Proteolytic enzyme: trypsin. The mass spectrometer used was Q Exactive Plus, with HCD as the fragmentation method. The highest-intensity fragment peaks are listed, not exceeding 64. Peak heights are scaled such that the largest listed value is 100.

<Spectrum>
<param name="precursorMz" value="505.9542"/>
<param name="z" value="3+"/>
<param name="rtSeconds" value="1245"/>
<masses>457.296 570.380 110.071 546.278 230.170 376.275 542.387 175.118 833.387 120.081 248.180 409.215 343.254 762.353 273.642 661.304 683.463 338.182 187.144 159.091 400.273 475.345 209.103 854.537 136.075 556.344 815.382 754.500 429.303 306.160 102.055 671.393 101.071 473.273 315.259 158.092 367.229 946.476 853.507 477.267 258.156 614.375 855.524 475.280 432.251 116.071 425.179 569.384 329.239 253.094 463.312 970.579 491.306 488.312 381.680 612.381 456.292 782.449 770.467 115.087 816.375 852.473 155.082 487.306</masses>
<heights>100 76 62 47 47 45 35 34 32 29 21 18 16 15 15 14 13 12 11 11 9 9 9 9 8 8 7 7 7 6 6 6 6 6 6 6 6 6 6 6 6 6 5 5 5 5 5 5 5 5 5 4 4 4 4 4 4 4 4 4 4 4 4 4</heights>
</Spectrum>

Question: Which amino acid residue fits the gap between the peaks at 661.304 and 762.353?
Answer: Gap of 101.049 observed, consistent with residue mass 101.048 for threonine (T).

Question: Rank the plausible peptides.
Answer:
#1 (tmt)-LNIIATDHAYR (confidence 0.99)

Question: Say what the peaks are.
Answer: 175.118 (y1 +R), 338.182 (y2 +Y), 409.215 (y3 +A), 546.278 (y4 +H), 273.642 (y4++), 661.304 (y5 +D), 762.353 (y6 +T), 381.680 (y6++), 833.387 (y7 +A), 946.476 (y8 +I), 343.254 (b1 +(tmt)-L), 457.296 (b2 +N), 570.380 (b3 +I), 683.463 (b4 +I), 754.500 (b5 +A), 970.579 (b7 +TD), 158.092 (y1-NH3), 815.382 (y7-H2O), 315.259 (a1), 429.303 (a2), 542.387 (a3), 209.103 (int(HA)), 253.094 (int(DH)), 425.179 (int(ATDH)), 110.071 (Imm-H), 136.075 (Imm-Y), 230.170 (tag ion)

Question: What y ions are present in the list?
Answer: y1, y2, y3, y4, y5, y6, y7 and y8.

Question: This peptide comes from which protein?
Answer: Collagen alpha-1(VI) chain (COL6A1, P20785), residues 200 to 210.

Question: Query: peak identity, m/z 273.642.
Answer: The peak at m/z 273.642 is y4++: the last 4 residues (HAYR), charge 2+.

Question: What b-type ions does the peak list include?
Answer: b1, b2, b3, b4, b5 and b7.